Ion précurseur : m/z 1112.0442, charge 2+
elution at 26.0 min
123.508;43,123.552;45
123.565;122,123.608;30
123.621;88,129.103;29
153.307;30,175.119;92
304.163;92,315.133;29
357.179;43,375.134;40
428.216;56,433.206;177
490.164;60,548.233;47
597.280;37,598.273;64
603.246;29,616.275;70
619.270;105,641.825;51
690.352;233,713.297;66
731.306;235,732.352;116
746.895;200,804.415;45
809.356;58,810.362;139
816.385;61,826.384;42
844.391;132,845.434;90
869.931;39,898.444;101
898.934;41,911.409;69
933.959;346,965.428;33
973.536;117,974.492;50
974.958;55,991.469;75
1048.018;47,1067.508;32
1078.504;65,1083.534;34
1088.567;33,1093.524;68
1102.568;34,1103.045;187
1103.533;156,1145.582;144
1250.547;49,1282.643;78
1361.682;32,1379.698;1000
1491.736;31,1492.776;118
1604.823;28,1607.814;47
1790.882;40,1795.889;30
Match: GALDAGMDIPHGDKIIADEER (prob. 99%)
Modifications: none
Molecular formula: C93H151N27O34S
Backbone bonds with an ion: 20 of 20
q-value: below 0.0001
Source protein: Large ribosomal subunit protein uL18 (rpl18, Q6LXD4)
Protein positions: 122-142
Precursor neutral mass: 2222.074 Da
Identified fragments: y(12) at 1379.698 | y(17)^2+ at 933.959 | b(8) at 731.306 | y(12)^2+ at 690.352 | y(13)^2+ at 746.895 | p-H2O^2+ at 1103.045 | y(3) at 433.206 | p-NH3^2+ at 1103.533 | y(10) at 1145.582 | b(9) at 844.391 | y(13) at 1492.776 | y(8) at 973.536 | y(6) at 732.352 | y(5) at 619.270 | y(16)^2+ at 898.444 | y(2) at 304.163 | y(1) at 175.119 | y(7) at 845.434 | y(11) at 1282.643 | y(18)^2+ at 991.469 | b(7) at 616.275 | b(8)-H2O at 713.297 | b(11) at 1078.504 | b(7)-H2O at 598.273 | b(5) at 428.216 | y(11)^2+ at 641.825 | b(13) at 1250.547 | y(19)^2+ at 1048.018 | y(4) at 548.233 | y(14) at 1607.814 | y(14)^2+ at 804.415 | b(4) at 357.179 | b(9)-H2O at 826.384 | b(18) at 1790.882 | internal DAGM at 375.134 | y(15)^2+ at 869.931 | y(20)^2+ at 1083.534 | y(9) at 1088.567 | y(12)-H2O at 1361.682 | b(15) at 1491.736 | y(16) at 1795.889 | b(16) at 1604.823

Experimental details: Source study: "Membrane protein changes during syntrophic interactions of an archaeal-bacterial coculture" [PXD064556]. Species listed for the study: Nitratidesulfovibrio vulgaris str. Hildenborough and Methanococcus maripaludis S2. Conditions of this sample: material: whole cells; medium: CCMA medium, anaerobic, 37 °C; time: stationary phase. Protease for the digest: trypsin. Instrument: Orbitrap Exploris 480, HCD.